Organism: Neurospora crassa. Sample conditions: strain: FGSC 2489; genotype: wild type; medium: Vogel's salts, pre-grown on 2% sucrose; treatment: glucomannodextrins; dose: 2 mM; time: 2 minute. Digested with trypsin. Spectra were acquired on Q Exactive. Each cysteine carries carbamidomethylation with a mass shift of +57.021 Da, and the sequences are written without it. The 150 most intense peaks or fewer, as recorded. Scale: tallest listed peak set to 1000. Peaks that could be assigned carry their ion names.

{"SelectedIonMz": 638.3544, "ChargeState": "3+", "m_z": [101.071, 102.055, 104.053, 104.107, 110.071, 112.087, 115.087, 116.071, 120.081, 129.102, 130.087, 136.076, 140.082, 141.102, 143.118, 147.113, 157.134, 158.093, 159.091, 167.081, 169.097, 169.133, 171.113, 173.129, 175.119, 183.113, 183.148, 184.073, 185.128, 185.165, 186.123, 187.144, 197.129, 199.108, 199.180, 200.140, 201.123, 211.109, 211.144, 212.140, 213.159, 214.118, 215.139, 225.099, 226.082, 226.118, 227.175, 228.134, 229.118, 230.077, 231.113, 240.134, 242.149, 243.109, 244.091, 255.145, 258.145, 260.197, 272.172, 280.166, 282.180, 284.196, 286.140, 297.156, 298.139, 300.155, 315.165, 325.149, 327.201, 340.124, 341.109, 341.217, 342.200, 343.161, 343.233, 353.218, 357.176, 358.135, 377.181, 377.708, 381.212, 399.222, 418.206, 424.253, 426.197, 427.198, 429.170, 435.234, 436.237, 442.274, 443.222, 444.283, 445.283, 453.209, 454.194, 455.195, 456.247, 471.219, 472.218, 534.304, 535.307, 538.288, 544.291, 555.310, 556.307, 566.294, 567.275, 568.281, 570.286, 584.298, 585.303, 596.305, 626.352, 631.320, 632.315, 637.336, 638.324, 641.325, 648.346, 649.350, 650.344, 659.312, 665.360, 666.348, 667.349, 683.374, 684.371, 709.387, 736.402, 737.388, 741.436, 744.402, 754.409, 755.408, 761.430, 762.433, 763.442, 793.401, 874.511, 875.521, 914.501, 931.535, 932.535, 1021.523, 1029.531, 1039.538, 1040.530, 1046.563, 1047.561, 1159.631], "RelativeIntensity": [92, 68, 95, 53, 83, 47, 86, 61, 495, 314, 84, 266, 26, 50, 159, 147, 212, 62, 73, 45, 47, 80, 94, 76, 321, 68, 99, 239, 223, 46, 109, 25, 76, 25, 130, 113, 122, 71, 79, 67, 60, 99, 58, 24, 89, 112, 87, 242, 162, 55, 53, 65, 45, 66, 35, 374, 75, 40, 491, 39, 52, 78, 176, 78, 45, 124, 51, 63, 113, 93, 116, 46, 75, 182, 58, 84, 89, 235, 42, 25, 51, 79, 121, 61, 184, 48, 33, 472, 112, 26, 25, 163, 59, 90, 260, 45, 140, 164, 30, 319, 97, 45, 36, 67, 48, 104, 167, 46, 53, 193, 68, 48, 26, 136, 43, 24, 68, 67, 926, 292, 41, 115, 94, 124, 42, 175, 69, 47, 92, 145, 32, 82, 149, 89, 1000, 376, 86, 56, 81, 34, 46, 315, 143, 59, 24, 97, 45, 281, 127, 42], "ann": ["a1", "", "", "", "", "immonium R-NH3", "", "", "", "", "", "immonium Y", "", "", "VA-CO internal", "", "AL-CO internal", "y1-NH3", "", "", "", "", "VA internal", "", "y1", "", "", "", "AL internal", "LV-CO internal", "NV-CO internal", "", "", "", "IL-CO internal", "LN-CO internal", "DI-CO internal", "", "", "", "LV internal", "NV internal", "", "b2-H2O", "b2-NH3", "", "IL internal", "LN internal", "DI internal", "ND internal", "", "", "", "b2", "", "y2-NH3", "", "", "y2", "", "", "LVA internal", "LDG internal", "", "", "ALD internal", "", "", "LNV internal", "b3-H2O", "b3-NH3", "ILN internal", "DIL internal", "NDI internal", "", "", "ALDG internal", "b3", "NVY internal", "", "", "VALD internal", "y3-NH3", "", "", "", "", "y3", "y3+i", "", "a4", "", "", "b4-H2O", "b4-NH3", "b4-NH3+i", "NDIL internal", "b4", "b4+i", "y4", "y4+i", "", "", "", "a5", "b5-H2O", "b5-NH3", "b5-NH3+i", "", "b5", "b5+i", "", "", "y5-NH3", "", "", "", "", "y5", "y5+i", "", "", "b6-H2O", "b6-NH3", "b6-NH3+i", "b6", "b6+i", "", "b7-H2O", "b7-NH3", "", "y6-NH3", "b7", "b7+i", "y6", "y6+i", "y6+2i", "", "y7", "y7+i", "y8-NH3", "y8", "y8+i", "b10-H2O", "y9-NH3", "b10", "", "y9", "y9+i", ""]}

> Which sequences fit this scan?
{"QNDILVALDGILNVYPR": "99%"}

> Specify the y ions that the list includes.
y1, y2, y3, y4, y5, y6, y7, y8 and y9.

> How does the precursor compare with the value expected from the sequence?
The deviation from the calculated m/z of 638.3545 is -0.2 ppm.

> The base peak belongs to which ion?
At m/z 761.430: y6, corresponding to the last 6 residues (LNVYPR), charge 1+.